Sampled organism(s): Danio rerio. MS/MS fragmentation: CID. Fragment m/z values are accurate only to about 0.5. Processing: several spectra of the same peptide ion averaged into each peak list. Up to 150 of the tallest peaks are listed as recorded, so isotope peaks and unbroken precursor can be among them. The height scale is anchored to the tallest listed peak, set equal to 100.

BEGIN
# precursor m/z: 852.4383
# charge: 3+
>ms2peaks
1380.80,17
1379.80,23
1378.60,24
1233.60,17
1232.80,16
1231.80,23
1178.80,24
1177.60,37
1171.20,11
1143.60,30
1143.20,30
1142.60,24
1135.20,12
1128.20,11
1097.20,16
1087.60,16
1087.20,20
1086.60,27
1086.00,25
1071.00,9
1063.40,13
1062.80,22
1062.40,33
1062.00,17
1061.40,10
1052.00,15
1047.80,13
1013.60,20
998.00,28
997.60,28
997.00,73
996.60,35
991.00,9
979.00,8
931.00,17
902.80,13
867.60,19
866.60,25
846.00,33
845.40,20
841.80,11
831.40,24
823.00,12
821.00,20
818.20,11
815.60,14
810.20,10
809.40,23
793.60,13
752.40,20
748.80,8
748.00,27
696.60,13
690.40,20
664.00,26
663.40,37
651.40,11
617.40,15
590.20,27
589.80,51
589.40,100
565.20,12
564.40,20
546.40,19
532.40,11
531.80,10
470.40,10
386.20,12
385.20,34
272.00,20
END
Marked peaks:
589.40 → y11(2+)
997.00 → y19(2+)
1177.60 → y11
385.20 → y3
1062.40 → y20(2+)
748.00 → y14(2+)
866.60 → y8
1086.00 → b21(2+)
1142.60 → b22(2+)
1378.60 → b13
1231.80 → b12
809.40 → y7
272.00 → y2
845.40 → b16(2+)
564.40 → b5
752.40 → y6
931.00 → b19(2+)
1232.80 → b12 isotope
902.80 → b18(2+)
386.20 → y3 isotope
1171.20 → y22(2+)
532.40 → y4
1061.40 → b10
Candidate sequences:
  TLFAMPETGIGLFPDVGGGYFLPR (99%)
Modifications: none
Intensity explained: 41%
Bonds covered: 13 of 23
From protein: 3-hydroxyisobutyryl-CoA hydrolase, mitochondrial (hibch, Q58EB4)
Protein positions: 159-182